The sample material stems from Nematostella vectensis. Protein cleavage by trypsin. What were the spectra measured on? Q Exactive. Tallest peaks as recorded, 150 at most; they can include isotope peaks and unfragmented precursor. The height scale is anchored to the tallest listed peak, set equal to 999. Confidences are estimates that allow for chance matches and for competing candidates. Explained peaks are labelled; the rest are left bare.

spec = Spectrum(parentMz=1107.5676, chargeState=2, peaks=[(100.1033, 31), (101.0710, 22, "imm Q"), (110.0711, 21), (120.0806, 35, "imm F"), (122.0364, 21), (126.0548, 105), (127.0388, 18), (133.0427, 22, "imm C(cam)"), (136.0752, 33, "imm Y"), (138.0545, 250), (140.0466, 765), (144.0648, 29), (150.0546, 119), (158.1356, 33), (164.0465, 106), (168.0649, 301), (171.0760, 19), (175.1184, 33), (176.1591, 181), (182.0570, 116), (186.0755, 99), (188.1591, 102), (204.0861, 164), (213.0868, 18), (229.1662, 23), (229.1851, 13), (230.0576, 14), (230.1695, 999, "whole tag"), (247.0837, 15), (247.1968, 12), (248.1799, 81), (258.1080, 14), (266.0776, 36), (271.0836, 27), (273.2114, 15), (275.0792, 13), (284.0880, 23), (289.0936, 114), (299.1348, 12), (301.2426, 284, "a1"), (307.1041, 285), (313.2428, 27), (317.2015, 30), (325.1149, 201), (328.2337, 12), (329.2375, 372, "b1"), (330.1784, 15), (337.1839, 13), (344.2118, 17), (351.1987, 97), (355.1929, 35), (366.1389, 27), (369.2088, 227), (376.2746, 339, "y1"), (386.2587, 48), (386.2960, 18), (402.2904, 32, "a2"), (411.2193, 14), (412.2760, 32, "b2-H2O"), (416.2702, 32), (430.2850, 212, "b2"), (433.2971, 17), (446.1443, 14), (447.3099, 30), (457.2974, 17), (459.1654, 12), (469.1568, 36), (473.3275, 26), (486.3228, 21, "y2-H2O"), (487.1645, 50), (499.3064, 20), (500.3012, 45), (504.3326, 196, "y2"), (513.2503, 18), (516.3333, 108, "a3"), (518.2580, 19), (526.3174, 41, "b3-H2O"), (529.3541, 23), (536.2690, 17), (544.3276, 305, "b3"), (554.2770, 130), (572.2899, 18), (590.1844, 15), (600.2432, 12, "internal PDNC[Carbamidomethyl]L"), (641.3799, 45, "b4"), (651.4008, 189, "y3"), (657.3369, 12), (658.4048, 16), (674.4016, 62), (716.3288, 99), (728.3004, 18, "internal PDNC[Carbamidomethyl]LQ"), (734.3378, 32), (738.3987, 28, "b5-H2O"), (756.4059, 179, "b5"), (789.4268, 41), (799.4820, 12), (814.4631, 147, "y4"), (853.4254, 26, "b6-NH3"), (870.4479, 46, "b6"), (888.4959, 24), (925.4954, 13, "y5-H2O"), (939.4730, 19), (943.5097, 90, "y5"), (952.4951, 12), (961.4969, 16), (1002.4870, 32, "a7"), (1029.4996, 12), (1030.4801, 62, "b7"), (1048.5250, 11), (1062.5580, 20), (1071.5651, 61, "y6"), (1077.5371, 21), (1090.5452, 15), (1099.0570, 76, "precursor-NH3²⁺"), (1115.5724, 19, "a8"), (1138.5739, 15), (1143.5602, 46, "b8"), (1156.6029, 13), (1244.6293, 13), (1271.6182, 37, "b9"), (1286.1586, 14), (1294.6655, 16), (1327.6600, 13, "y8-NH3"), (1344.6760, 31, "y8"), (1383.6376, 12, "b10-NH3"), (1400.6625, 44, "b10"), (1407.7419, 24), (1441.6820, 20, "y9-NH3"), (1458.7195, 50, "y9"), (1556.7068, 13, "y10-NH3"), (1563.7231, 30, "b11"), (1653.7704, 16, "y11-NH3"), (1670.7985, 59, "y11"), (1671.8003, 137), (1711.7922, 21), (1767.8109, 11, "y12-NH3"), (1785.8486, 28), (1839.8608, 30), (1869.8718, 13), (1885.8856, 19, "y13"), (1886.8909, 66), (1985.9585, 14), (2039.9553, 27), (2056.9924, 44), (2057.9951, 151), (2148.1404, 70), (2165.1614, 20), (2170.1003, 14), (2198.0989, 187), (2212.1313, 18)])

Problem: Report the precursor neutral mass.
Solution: Using (m/z − 1.00728) × 2, the mass is 2213.121 Da.

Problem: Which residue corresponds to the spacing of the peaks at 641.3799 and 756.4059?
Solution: Observed 115.0260, residue mass 115.0269, matched to aspartate (D).

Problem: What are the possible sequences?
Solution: [TMT6plex]-VTNPDNC[Carbamidomethyl]LQEYFQK[TMT6plex] [0.99]